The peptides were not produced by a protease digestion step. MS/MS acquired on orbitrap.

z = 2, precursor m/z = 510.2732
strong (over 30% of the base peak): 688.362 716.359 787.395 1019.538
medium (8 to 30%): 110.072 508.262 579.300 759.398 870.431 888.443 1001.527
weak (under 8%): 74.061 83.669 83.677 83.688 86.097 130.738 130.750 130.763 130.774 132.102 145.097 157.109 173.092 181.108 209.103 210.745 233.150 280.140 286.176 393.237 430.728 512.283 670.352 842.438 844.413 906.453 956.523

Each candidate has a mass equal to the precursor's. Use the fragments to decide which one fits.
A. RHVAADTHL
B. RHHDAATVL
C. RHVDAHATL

C, namely RHVDAHATL. Matched b and y ions: 3 for A, 2 for B and 9 for C.

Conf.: 99%
Assignments: {"imm T": 74.061, "imm L/I": 86.097, "imm H": 110.072, "y1": 132.102, "internal-AT-CO": 145.097, "internal-AT": 173.092, "internal-AH-CO": 181.108, "internal-AH": 209.103, "y2": 233.150, "internal-AHA": 280.140, "y3-H2O": 286.176, "b3": 393.237, "b4": 508.262, "y5": 512.283, "b5": 579.300, "a6": 688.362, "b6": 716.359, "a7": 759.398, "b7": 787.395, "b8-H2O": 870.431, "b8": 888.443, "parent": 1019.538}